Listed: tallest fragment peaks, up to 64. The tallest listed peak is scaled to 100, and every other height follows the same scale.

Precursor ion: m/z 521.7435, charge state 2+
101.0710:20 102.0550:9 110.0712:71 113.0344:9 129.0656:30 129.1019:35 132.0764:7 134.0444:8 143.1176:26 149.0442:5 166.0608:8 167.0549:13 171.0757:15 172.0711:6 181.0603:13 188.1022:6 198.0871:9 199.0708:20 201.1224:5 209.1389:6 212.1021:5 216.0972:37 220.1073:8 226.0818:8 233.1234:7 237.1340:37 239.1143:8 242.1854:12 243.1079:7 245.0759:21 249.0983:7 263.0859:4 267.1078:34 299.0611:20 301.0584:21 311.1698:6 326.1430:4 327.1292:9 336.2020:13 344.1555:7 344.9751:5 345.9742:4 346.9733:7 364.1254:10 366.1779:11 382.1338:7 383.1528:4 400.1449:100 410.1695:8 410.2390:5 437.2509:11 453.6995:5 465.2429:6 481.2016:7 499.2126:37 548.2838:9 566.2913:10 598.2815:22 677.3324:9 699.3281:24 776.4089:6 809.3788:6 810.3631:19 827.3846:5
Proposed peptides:
  TNQTVVHED (prob. 99%)
Formula: C42H67N13O18; Monoisotopic mass: 1041.4727 Da; Intensity explained: 64%; Backbone bonds with an ion: 7 of 8; Protein match: Large ribosomal subunit protein uL30 (rpmD, P19947); Species: Bacillus subtilis; Precursor neutral mass: 1041.472 Da; Specificity: one end was not made by the enzyme; Order not fixed by the main ion series: T1-N2
Fragment assignments: 101.07 is imm Q, 102.06 is imm E, 110.07 is imm H, 134.04 is y1, 188.10 is a2, 198.09 is b2-H2O, 199.07 is b2-NH3, 201.12 is internal-TV, 209.14 is internal-VH-CO, 216.10 is b2, 237.13 is internal-VH, 239.11 is internal-HE-CO, 243.11 is internal-NQ, 245.08 is y2-H2O, 249.10 is internal-HE-H2O, 263.09 is y2, 267.11 is internal-HE, 326.14 is b3-H2O, 327.13 is b3-NH3, 336.20 is internal-VVH, 344.16 is b3, 366.18 is internal-VHE, 382.13 is y3-H2O, 400.14 is y3, 437.25 is internal-TVVH, 465.24 is internal-VVHE, 481.20 is y4-H2O, 499.21 is y4, 598.28 is y5, 699.33 is y6, 809.38 is y7-H2O, 810.36 is y7-NH3, 827.38 is y7

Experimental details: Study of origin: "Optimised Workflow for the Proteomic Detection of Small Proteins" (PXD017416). Origin (species): Bacillus subtilis subsp. subtilis str. 168. Recorded for this sample: strain: 168 trp+; material: cells (intracellular proteins); extract: Lys-C digest; method: Q Exactive, HCD. MS/MS fragmentation: HCD.